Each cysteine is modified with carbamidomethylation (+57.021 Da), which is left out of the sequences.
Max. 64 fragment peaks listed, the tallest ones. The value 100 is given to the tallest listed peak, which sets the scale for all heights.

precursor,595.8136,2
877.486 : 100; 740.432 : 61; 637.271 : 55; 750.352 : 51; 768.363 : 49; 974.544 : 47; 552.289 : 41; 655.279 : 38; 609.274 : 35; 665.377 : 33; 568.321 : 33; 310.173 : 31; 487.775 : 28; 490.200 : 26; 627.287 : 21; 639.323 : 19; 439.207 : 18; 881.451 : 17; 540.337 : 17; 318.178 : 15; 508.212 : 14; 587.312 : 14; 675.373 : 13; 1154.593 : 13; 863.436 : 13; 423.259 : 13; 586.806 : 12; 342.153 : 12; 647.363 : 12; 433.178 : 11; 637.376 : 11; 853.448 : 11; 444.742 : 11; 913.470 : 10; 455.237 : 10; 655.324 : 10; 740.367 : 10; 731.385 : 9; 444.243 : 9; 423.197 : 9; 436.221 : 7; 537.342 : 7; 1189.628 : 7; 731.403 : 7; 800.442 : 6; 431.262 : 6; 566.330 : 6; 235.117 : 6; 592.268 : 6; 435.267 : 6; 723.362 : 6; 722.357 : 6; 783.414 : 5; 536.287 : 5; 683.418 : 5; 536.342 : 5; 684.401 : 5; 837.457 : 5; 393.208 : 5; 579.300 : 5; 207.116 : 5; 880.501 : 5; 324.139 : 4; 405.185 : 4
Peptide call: ESPHGFLLYK [99%]
Modified residues: none | Molecular formula: C57H83N13O15 | Error: -0.4 ppm | Matched intensity: 71% | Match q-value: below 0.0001 | From protein: Zona pellucida sperm-binding protein 3 (si:ch211-67f13.7, A0A8C9X1A7) | Protein positions: 163-172 | Residues whose order the peaks leave open: E1-S2, Y9-K10
Matched peaks: 235.117 [PH internal], 310.173 [y2], 318.178 [GFL internal], 342.153 [HGF internal], 423.259 [y3], 431.262 [GFLL internal], 433.178 [b4-H2O], 439.207 [PHGF internal], 455.237 [HGFL internal], 487.775 [y8++], 490.200 [b5-H2O], 508.212 [b5], 536.342 [y4], 552.289 [PHGFL internal], 586.806 [p-H2O++], 587.312 [p-H2O++ iso1], 627.287 [a6], 637.271 [b6-H2O], 655.279 [b6], 665.377 [PHGFLL internal], 683.418 [y5], 740.367 [a7], 740.432 [y6], 750.352 [b7-H2O], 768.363 [b7], 853.448 [a8], 863.436 [b8-H2O], 877.486 [y7], 881.451 [b8], 974.544 [y8]

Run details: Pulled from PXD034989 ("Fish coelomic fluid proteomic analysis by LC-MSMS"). The protease used was trypsin. Measured on timsTOF Pro.